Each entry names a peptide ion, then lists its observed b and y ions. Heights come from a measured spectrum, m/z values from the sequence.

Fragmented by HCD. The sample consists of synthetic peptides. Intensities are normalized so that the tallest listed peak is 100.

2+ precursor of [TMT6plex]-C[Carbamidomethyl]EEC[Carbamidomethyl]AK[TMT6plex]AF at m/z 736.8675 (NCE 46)
390.201/100 b(1); 519.243/65 b(2); 648.286/62 b(3); 808.317/56 b(4); 879.354/24 b(5);
594.381/22 y(3); 665.418/11 y(4); 825.449/8 y(5); 618.810/7 b(6)++; 1083.534/5 y(7);
954.492/4 y(6); 166.086/3 y(1); 237.123/1 y(2)

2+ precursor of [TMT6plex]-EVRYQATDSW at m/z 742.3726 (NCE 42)
596.812/100 b(8)++; 359.213/82 b(1); 205.097/60 y(1); 292.129/50 y(2); 458.281/44 b(2);
777.446/32 b(4); 1125.532/32 y(9); 1192.616/27 b(8); 614.382/16 b(3); 453.256/15 b(5)++;
539.298/15 b(7)++; 640.328/10 b(9)++; 905.504/10 b(5); 488.774/6 b(6)++

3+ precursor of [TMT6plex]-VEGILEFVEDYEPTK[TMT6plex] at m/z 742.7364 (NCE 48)
628.387/100 b(4); 870.513/80 b(6); 515.303/78 b(3); 574.376/70 y(3); 741.471/61 b(5);
376.276/49 y(1); 477.323/39 y(2); 458.281/32 b(2); 329.239/26 b(1); 1017.582/11 b(7);
703.419/5 y(4); 287.692/3 y(3)++; 866.482/2 y(5); 1116.650/1 b(8)

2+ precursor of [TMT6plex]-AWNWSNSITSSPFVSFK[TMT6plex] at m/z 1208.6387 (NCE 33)
610.376/100 y(3); 953.566/86 y(6); 376.276/66 y(1); 601.330/61 b(3); 301.207/53 b(1);
523.344/45 y(2); 1228.677/45 y(9); 487.287/43 b(2); 787.409/36 b(4); 1040.598/31 y(7);
1075.516/30 b(7); 988.484/28 b(6); 1188.600/26 b(8); 874.441/24 b(5); 709.445/22 y(4);
1127.630/22 y(8); 1289.648/18 b(9); 1463.712/15 b(11); 1376.680/13 b(10); 1341.762/12 y(10);
1428.794/10 y(11); 1629.869/8 y(13); 856.513/6 y(5); 1806.901/6 b(14); 1058.539/4 y(16)++

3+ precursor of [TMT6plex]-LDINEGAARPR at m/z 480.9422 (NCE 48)
458.281/100 b(2); 272.172/25 y(2); 175.119/19 y(1); 343.254/17 b(1); 571.365/10 b(3);
314.188/9 y(6)++; 685.408/8 b(4); 492.273/4 y(9)++; 627.369/4 y(6); 435.731/3 y(8)++;
285.677/2 y(5)++; 378.709/2 y(7)++; 871.472/2 b(6); 250.159/1 y(4)++; 499.310/1 y(4);
756.411/1 y(7); 870.454/1 y(8)

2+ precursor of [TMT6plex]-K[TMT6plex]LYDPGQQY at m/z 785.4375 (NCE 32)
489.805/100 b(4)++; 978.602/49 b(4); 630.871/21 b(7)++; 694.901/16 b(8)++; 592.273/15 y(5);
587.428/9 b(1); 863.576/7 b(3); 1260.735/7 b(7); 566.842/6 b(6)++; 700.512/6 b(2);
1132.677/5 b(6); 310.140/4 y(2); 182.081/2 y(1); 538.331/2 b(5)++

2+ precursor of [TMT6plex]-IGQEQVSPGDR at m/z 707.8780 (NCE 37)
175.119/100 y(1); 1072.502/60 y(10); 785.435/49 b(5); 343.254/40 b(1); 971.536/37 b(7);
444.220/34 y(4); 657.377/31 b(4); 884.504/31 b(6); 1240.637/26 b(10); 528.334/23 b(3);
758.379/23 y(7); 531.252/20 y(5); 400.276/14 b(2); 887.422/11 y(8); 630.321/9 y(6);
1015.480/6 y(9)

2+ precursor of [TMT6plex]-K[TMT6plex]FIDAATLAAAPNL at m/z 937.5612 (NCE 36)
603.368/100 b(7)++; 695.429/80 b(9)++; 343.198/65 y(3); 659.910/64 b(8)++; 962.608/23 b(4);
246.145/20 y(2); 730.948/20 b(10)++; 1389.851/13 b(9); 587.428/12 b(1); 1104.682/11 b(6);
1205.729/11 b(7); 1460.888/10 b(10); 414.235/9 y(4); 1033.645/8 b(5); 1318.813/8 b(8);
734.497/7 b(2); 847.581/6 b(3); 1531.925/5 b(11); 766.466/2 b(11)++

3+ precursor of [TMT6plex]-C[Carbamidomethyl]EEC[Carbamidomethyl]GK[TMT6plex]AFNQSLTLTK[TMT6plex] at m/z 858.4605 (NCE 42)
376.276/100 y(1); 477.323/80 y(2); 691.455/46 y(4); 390.201/40 b(1); 519.243/39 b(2);
590.407/37 y(3); 648.286/36 b(3); 777.876/32 b(9)++; 611.802/31 b(6)++; 647.320/28 b(7)++;
720.854/21 b(8)++; 841.905/20 b(10)++; 891.571/20 y(6); 804.539/18 y(5); 885.421/18 b(11)++;
808.317/13 b(4); 865.338/12 b(5); 1019.630/7 y(7); 1133.673/5 y(8); 1222.596/5 b(6)

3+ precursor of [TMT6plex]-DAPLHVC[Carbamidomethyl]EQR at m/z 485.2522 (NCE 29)
626.371/100 b(4); 382.219/78 b(5)++; 691.319/67 y(5); 592.251/65 y(4); 414.693/43 y(6)++;
416.234/37 b(2); 303.178/27 y(2); 431.753/14 b(6)++; 513.287/12 b(3); 576.289/12 b(8)++;
828.378/12 y(6); 345.197/11 b(1); 175.119/8 y(1); 511.768/8 b(7)++; 555.280/8 y(9)++;
432.220/5 y(3); 763.430/5 b(5); 519.761/4 y(8)++; 346.163/3 y(5)++; 640.319/3 b(9)++;
941.462/2 y(7); 471.235/1 y(7)++

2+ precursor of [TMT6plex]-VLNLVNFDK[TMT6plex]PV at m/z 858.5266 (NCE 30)
751.461/100 b(9)++; 572.397/72 y(3); 1144.656/47 b(8); 329.239/36 b(1); 669.450/25 b(4);
768.518/23 b(5); 442.323/21 b(2); 556.366/21 b(3); 948.535/20 y(6); 1047.604/14 y(7);
1387.815/13 y(10); 1274.731/10 y(9); 834.492/9 y(5); 882.561/9 b(6); 799.987/8 b(10)++;
687.424/7 y(4); 1160.688/6 y(8); 215.139/5 y(2); 1029.629/5 b(7)

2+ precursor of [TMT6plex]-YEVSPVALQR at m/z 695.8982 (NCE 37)
175.119/100 y(1); 708.377/89 b(4); 522.276/82 b(2); 975.535/58 b(7); 869.520/47 y(8);
998.563/44 y(9); 621.345/42 b(3); 904.498/42 b(6); 770.452/37 y(7); 393.234/33 b(1);
683.420/32 y(6); 1088.619/16 b(8); 303.178/11 y(2); 416.262/9 y(3); 487.299/9 y(4);
805.429/5 b(5)